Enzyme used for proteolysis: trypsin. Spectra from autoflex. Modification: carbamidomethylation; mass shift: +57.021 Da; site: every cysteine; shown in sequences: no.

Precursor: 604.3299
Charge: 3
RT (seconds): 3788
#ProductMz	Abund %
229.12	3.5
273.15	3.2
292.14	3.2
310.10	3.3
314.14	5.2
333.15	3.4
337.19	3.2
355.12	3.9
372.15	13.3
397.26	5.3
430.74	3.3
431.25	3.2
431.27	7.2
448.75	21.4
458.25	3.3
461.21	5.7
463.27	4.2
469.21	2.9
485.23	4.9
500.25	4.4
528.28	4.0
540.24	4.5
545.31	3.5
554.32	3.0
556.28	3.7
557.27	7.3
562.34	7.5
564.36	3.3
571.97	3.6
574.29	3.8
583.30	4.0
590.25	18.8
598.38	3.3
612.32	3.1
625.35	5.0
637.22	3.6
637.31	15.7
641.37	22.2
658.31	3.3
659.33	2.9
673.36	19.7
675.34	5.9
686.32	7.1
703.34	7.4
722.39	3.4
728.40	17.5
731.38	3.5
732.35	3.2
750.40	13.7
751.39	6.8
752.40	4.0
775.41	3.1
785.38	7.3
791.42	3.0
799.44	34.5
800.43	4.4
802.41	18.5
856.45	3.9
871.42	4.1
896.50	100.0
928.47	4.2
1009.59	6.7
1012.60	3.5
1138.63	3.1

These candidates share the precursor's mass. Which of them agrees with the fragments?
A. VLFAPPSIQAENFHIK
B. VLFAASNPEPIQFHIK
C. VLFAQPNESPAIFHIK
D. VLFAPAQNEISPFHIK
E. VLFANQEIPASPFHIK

E, namely VLFANQEIPASPFHIK. Count of matched b and y ions: 3 for A, 4 for B, 3 for C, 5 for D and 13 for E.

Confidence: 0.99
Identified fragments: 372.15 int. NQE, 397.26 y3, 431.27 b4, 448.75 y8(2+), 461.21 int. FANQ, 485.23 int. NQEI, 500.25 int. PASPF, 528.28 b5-NH3, 545.31 b5, 637.31 int. PASPFH, 641.37 y5, 673.36 b6, 728.40 y6, 785.38 b7-NH3, 799.44 y7, 802.41 b7, 856.45 y15(2+), 896.50 y8, 1009.59 y9, 1138.63 y10